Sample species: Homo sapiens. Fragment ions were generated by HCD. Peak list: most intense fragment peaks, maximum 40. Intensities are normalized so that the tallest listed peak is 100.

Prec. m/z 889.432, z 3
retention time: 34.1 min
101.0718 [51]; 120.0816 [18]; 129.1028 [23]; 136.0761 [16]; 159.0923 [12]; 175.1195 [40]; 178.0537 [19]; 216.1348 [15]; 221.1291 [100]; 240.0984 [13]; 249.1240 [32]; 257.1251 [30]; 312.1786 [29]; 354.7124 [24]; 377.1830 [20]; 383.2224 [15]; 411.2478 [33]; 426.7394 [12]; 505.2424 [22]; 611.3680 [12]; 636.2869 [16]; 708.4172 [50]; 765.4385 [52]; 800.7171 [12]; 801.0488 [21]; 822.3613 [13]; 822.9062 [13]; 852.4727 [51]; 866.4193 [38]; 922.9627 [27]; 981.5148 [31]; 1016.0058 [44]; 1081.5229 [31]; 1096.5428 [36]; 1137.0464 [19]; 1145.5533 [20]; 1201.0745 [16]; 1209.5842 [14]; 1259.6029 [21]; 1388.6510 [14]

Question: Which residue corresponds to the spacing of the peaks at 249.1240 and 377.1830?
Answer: Here the gap is 128.0590, a match for glutamine (Q) with its residue mass of 128.0586.

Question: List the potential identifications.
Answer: TFQQMWISKQEYDESGPSIVHR, 99%

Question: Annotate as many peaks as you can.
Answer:
175.1195 → y1
312.1786 → y2
411.2478 → y3
611.3680 → y5
708.4172 → y6
354.7124 → y6++
765.4385 → y7
383.2224 → y7++
852.4727 → y8
426.7394 → y8++
981.5148 → y9
1096.5428 → y10
1259.6029 → y11
1388.6510 → y12
822.9062 → y14++
866.4193 → y15++
922.9627 → y16++
1016.0058 → y17++
1081.5229 → y18++
1145.5533 → y19++
1209.5842 → y20++
249.1240 → b2
377.1830 → b3
505.2424 → b4
636.2869 → b5
822.3613 → b6
1137.0464 → y19-NH3++
1201.0745 → y20-NH3++
221.1291 → a2
216.1348 → internal SK
257.1251 → internal QQ
101.0718 → imm Q
120.0816 → imm F
136.0761 → imm Y
159.0923 → imm W

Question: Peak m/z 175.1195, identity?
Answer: The identity of the m/z 175.1195 peak is y1: the last residue (R), charge 1+.

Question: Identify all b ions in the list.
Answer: b2, b3, b4, b5 and b6.

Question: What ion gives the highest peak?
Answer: The peak at m/z 221.1291 is assigned to a2, which represents the first 2 residues (TF), charge 1+, minus CO.

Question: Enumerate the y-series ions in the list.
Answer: y1, y2, y3, y5, y6, y7, y8, y9, y10, y11, y12, y14, y15, y16, y17, y18, y19 and y20.